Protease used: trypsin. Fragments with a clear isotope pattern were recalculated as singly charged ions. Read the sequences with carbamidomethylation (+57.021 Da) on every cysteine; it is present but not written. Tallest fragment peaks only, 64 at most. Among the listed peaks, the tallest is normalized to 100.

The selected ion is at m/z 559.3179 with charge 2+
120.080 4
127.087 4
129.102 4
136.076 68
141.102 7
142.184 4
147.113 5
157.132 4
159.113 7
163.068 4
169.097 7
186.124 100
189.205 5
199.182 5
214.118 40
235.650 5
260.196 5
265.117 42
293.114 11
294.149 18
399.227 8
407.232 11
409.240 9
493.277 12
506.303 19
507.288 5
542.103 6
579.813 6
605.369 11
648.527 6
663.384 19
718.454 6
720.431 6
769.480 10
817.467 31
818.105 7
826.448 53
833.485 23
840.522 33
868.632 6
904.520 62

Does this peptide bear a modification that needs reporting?
Yes. Modification(s): oxidation on M9.

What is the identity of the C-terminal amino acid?
Residue: lysine (K).

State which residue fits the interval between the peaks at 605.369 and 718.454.
A residue mass of 113.084, that of leucine or isoleucine (L/I), matches the observed gap of 113.085.

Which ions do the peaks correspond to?
147.113 = y1, 294.149 = y2, 407.232 = y3, 506.303 = y4, 605.369 = y5, 718.454 = y6, 833.485 = y7, 904.520 = y8, 214.118 = b2, 129.102 = y1-H2O, 769.480 = y7-CH4SO, 840.522 = y8-CH4SO, 186.124 = a2, 399.227 = internal VADI

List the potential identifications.
1. NVADIVVIM[Oxidation]K, probability 99%

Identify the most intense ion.
m/z 186.124 corresponds to a2, i.e. the first 2 residues (NV), charge 1+, minus CO.